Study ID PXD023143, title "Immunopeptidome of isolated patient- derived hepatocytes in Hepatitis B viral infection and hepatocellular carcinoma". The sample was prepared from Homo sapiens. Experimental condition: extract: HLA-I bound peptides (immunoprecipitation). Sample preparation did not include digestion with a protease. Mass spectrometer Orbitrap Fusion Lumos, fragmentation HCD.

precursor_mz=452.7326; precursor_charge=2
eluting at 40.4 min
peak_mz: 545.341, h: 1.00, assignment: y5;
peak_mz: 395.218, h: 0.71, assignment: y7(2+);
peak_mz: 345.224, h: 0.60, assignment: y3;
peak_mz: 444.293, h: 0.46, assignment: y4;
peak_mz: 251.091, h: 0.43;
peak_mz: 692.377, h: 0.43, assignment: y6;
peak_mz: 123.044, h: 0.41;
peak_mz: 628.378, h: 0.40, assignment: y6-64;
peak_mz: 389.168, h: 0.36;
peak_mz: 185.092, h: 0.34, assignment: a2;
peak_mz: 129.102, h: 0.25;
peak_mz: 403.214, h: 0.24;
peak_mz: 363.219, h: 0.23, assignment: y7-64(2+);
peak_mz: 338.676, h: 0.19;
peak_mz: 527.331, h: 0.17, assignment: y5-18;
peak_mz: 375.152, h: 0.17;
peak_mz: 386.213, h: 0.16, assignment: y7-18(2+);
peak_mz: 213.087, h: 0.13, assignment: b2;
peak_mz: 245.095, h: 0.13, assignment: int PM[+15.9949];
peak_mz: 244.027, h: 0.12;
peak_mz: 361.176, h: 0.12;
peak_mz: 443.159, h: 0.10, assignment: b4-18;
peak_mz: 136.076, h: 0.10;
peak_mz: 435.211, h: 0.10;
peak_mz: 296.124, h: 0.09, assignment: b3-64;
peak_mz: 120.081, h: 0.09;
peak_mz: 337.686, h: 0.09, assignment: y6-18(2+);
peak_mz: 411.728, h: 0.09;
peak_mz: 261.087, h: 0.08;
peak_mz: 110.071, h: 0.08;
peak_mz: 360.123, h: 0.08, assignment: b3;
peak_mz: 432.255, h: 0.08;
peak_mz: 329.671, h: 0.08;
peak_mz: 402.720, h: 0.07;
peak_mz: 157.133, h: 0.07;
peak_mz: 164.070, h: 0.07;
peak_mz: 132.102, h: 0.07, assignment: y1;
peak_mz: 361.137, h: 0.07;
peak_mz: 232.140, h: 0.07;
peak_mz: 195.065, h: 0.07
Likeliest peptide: DPM[+15.9949]TVGRI - confident
PTMs: oxidation on M3
Calculated monoisotopic mass: 903.4484 Da
Error: +2.5 ppm
Explained intensity: 60%
Backbone bonds with an ion: 6 of 7
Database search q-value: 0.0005
Source protein: ETS domain-containing protein Elk-4 (ELK4, P28324)
Residues: 94-101
Organism: Homo sapiens